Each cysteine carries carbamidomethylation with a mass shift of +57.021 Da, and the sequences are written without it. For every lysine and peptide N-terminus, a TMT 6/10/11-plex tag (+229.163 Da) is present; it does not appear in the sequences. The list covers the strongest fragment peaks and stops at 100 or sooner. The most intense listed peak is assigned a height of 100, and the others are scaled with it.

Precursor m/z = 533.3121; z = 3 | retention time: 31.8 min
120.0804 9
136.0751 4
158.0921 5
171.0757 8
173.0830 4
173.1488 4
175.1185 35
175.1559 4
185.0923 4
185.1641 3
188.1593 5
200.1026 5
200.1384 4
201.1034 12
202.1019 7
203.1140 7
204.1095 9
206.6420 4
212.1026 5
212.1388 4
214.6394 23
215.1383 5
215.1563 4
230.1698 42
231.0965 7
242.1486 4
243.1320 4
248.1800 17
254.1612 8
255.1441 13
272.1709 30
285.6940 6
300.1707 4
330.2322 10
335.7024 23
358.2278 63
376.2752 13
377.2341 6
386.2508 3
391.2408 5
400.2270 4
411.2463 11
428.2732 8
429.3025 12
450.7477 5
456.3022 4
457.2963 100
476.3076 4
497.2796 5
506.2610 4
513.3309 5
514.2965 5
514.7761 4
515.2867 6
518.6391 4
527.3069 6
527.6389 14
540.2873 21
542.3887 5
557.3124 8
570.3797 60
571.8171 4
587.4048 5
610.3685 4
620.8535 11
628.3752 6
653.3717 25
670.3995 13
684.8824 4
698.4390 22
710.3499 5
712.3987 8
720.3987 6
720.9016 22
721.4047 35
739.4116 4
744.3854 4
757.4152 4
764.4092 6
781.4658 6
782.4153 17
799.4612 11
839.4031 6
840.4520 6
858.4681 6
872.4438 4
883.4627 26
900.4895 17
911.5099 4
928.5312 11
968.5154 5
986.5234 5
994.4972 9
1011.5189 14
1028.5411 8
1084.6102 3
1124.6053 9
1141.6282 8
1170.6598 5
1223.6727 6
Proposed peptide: QVLQTELERPR
Chance of being right: 99%
Modified residues: only the fixed ones | Calculated monoisotopic mass: 1596.9150 Da | Precursor error: -0.4 ppm | Share of listed intensity explained: 67% | Bond coverage: 10 of 10 | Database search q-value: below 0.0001 | Protein's organism: Homo sapiens | Measured neutral mass: 1596.914 Da | Order taken from the database: none
Peak annotations:
y1-NH3: 158.0921
y1: 175.1185
y3 2+: 214.6394
internal EL-CO: 215.1383
whole tag: 230.1698
internal TE: 231.0965
internal LQ: 242.1486
internal EL: 243.1320
y2-H2O: 254.1612
y2-NH3: 255.1441
y2: 272.1709
a1: 330.2322
y5 2+: 335.7024
b1: 358.2278
y6 2+: 400.2270
y3-NH3: 411.2463
y3: 428.2732
a2: 429.3025
y7 2+: 450.7477
b2: 457.2963
y8-NH3 2+: 506.2610
y8 2+: 514.7761
p-H2O 3+: 527.3069
p-NH3 3+: 527.6389
y4-NH3: 540.2873
a3: 542.3887
y4: 557.3124
b3: 570.3797
y10 2+: 620.8535
y5-NH3: 653.3717
y5: 670.3995
b4: 698.4390
y6-NH3: 782.4153
p 2+: 799.4612
y7-NH3: 883.4627
y7: 900.4895
b6-NH3: 911.5099
b6: 928.5312
y8-NH3: 1011.5189
y8: 1028.5411
y9-NH3: 1124.6053
y9: 1141.6282
b8: 1170.6598
y10-NH3: 1223.6727

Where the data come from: The sample material stems from Homo sapiens. Sample conditions: strain: SaOS-2; material: osteosarcoma cells; tmt mix: MST4 overexpression and empty vector control, three replicates each. enzyme=trypsin. Tandem mass spectra were obtained on Orbitrap Fusion by means of HCD fragmentation.